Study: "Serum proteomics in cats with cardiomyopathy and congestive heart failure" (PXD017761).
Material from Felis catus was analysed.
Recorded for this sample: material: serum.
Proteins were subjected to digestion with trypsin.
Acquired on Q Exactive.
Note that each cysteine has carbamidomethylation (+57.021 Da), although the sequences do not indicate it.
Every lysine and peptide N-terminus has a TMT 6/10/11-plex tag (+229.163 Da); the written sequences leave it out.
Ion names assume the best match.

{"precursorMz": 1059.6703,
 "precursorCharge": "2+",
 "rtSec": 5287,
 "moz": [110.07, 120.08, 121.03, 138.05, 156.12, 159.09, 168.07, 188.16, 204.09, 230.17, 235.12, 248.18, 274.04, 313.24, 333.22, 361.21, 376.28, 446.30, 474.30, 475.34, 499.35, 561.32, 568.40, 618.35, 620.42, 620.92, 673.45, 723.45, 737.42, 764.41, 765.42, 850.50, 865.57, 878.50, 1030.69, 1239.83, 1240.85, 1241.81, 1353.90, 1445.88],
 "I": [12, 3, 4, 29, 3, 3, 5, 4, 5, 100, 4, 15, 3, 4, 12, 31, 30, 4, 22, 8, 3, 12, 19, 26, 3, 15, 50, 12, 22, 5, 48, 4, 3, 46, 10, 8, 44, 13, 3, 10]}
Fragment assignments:
- y1 +K, 376.28
- y2 +V, 475.34
- y4 +PT, 673.45
- y5 +K, 1030.69
- y7 +PL, 1240.85
- y7++, 620.92
- y8 +I, 1353.90
- b1 +M, 361.21
- b2 +L, 474.30
- b3 +S, 561.32
- b4 +G, 618.35
- b5 +F, 765.42
- b6 +I, 878.50
- b9 +PLK, 1445.88
- b9++, 723.45
- a1, 333.22
- a2, 446.30
- a5, 737.42
- a6, 850.50
- internal PLK, 568.40
- internal PLKPTV, 865.57
- immonium F, 120.08
- intact tag, 230.17
What it could be:
1. MLSGFIPLKPTVK - 99%
Modified residues: only the fixed ones; Molecular formula: C92[13C]12H175N18[15N]3O22S; Calculated mass: 2117.3255 Da; Backbone bonds with an ion: 10 of 12; Species: Felis catus